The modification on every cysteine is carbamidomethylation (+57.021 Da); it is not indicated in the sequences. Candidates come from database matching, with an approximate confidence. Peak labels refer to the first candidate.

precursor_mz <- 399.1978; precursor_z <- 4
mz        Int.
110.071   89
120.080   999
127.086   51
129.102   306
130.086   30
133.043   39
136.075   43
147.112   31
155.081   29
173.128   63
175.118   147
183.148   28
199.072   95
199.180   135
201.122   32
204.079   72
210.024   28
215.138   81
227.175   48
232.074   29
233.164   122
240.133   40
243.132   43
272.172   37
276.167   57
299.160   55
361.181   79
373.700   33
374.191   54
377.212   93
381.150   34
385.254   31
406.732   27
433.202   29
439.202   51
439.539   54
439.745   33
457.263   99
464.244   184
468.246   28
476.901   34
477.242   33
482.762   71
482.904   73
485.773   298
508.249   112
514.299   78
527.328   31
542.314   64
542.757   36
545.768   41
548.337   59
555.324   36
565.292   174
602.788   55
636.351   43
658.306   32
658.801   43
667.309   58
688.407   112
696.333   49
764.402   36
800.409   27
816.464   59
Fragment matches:
175.118 → y1 +R
276.167 → y2 +T
377.212 → y3 +T
464.244 → y4 +S
565.292 → y5 +T
696.333 → y6 +M
477.242 → y8(2+) +EK
545.768 → y9(2+) +H
602.788 → y10(2+) +N
667.309 → y11(2+) +E
482.904 → y12(3+) +L
658.306 → y11-18(2+)
658.801 → y11-17(2+)
233.164 → a2
215.138 → int LE-28
243.132 → int LE
381.150 → int ENH
110.071 → Imm-H
120.080 → Imm-F
Candidates:
1. FLENHEKMTSTTR - 0.99
Matched intensity: 46%
Measured neutral mass: 1592.762 Da

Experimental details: The study's record names Homo sapiens and Mus musculus. Proteins were digested with trypsin. Acquired on Q Exactive.